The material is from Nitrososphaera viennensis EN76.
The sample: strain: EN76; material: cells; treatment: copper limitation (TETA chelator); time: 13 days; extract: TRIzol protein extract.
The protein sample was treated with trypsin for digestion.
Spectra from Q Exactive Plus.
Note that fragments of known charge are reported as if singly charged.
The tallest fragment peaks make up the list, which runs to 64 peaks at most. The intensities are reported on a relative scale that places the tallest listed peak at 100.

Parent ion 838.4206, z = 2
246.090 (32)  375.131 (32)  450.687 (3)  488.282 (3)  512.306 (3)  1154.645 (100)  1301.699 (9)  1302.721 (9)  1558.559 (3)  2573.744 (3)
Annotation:
mz,ion
488.282,y4
1154.645,y10
1301.699,y11 +F
246.090,b2 +NM
375.131,b3 +E
Candidate: NMEFPLDELVALER (prob. 90%)
Formula: C74H118N18O24S
Theoretical neutral mass: 1674.8287 Da
Error: -1.2 ppm
Matched intensity: 89%
Protein match: Serine--tRNA ligase (serS, A0A060HD38)
Position in protein: 22-35
Taxon: Nitrososphaera viennensis
Precursor neutral mass: 1674.827 Da